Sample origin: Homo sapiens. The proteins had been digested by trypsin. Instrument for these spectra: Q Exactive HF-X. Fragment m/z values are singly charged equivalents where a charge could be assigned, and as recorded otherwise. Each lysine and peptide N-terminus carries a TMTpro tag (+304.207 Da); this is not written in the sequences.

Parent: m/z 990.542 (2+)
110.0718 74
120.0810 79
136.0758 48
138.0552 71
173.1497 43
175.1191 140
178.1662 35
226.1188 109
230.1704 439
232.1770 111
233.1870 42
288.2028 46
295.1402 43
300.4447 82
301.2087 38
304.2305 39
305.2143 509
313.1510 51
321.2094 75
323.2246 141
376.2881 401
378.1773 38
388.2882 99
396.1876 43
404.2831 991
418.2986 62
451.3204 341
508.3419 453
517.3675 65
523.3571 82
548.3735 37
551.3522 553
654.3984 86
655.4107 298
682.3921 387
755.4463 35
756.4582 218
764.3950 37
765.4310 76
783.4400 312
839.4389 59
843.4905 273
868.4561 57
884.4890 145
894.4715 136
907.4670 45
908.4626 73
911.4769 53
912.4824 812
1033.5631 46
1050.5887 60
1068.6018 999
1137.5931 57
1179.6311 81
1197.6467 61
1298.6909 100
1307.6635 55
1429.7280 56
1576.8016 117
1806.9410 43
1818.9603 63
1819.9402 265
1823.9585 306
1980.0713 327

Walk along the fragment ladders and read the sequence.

Neutral precursor mass: 1979.069 Da, from m/z 990.542 at charge 2+.

The y ladder begins at 19.018 (water plus a proton) and is read from the C-terminus:
y1 451.3204: +432.3026 = K(+304.21)
y2 508.3419: +57.0215 = G
y3 655.4107: +147.0688 = F
y4 756.4582: +101.0475 = T
y5 843.4905: +87.0323 = S
y7 1068.6018: +225.1113 = possibly P + Q (order not shown)
y8 1197.6467: +129.0449 = E
y9 1298.6909: +101.0442 = T
y10 1429.7280: +131.0371 = M
y11 1576.8016: +147.0736 = F
From the final y ion to the whole peptide (MH+): 403.28 = V with the terminal +304.21

Take a proton (1.007) as the start and read the b series from the N-terminus:
b1 404.2831: +403.2758 = V with the terminal +304.21
b2 551.3522: +147.0691 = F
b3 682.3921: +131.0399 = M
b4 783.4400: +101.0479 = T
b5 912.4824: +129.0424 = E
b7 1137.5931: +225.1107 = possibly P + Q (order not shown)

Together the steps give VFMTE(225.1107 Da)STFGK, with each open stretch written as its mass.

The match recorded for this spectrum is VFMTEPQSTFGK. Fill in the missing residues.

PQ accounts for the 225.1107 gap (calc. 225.111).
Total: 1979.068 Da calculated, 1979.069 Da from the precursor.

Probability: 99%
Peaks accounted for:
* 451.32 = y1
* 508.34 = y2
* 655.41 = y3
* 756.46 = y4
* 843.49 = y5
* 1068.60 = y7
* 1197.65 = y8
* 1298.69 = y9
* 1429.73 = y10
* 1576.80 = y11
* 404.28 = b1
* 551.35 = b2
* 682.39 = b3
* 783.44 = b4
* 912.48 = b5
* 1137.59 = b7
* 1050.59 = y7-H2O
* 1179.63 = y8-H2O
* 765.43 = b4-H2O
* 894.47 = b5-H2O
* 1307.66 = b9-H2O
* 376.29 = a1
* 523.36 = a2
* 654.40 = a3
* 755.45 = a4
* 884.49 = a5
* 1980.07 = prec
* 226.12 = internal PQ
* 295.14 = internal PQS-H2O
* 313.15 = internal PQS
* 120.08 = immonium F
* 305.21 = intact tag